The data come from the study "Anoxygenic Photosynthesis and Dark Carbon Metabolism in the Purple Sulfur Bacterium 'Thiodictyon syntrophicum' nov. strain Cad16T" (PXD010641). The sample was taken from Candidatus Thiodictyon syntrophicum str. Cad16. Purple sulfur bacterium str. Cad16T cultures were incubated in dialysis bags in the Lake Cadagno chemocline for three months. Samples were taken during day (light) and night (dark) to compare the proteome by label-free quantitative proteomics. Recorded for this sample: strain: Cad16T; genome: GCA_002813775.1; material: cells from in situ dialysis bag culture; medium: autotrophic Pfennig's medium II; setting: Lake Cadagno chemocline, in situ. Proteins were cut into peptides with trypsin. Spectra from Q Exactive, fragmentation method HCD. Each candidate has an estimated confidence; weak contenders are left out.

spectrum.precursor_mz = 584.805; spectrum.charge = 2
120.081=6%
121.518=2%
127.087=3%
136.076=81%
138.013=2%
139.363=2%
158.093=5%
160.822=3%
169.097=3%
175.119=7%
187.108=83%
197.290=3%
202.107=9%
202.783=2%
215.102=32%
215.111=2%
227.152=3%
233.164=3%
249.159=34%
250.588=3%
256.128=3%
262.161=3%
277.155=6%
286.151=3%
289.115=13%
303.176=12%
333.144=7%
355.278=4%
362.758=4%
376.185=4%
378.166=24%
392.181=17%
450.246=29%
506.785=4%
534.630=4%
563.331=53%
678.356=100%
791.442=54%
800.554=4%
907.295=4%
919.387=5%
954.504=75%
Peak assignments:
y(6) 678.356
a(2) 187.108
immonium Y 136.076
y(8) 954.504
y(7) 791.442
y(5) 563.331
internal YL-CO 249.159
b(2) 215.102
y(4) 450.246
b(3) 378.166
internal YLD 392.181
y(3) 303.176
y(1) 175.119
immonium F 120.081
internal YL 277.155
y(1)-NH3 158.093
internal DIF 376.185
y(3)-NH3 286.151
y(2)-NH3 215.111
Peptide: DVYLDIFAGR
Probability correct: 0.99
Chemical formula: C54H81N13O16 | Explained intensity: 87% | Backbone bonds with an ion: 7 of 9 | Protein match: Phosphate-binding protein PstS (THSYN_30850, A0A2K8UI96) | Residues: 144-153 | Organism: Candidatus Thiodictyon | Order not shown by the fragments: D1-V2, A8-G9